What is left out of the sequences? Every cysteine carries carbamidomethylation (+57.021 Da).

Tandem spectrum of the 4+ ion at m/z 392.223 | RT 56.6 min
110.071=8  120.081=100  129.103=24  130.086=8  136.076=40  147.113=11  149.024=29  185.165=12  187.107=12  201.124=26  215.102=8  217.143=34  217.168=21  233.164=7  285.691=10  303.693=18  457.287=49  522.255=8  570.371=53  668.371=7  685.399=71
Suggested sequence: KTYEFLVDLGRPK - very likely
PTMs: none; Formula: C73H116N18O20; Calculated monoisotopic mass: 1564.8613 Da; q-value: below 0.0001; From protein: tRNA pseudouridine synthase A (truA, Q8DWH1); Location: 109-121; Organism: Streptococcus mutans; Measured neutral mass: 1564.863 Da
Peaks accounted for: Imm-F at 120.08 | y1-18 at 129.10 | y1-17 at 130.09 | Imm-Y at 136.08 | y1 at 147.11 | int(VD-28) at 187.11 | int(VD) at 215.10 | y5^2 at 285.69 | y4 at 457.29 | b4 at 522.26 | y5 at 570.37 | y6-17 at 668.37 | y6 at 685.40

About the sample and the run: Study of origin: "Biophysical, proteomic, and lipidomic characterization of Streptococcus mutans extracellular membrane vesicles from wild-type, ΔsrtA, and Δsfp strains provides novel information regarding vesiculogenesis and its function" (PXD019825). The sample analysed here came from Streptococcus mutans serotype C. Conditions of this sample: material: cytoplasmic membrane; medium: Terleckyj defined medium; genotype: srtA deletion. Protein digestion was performed with trypsin. The peptides were measured on Q Exactive HF.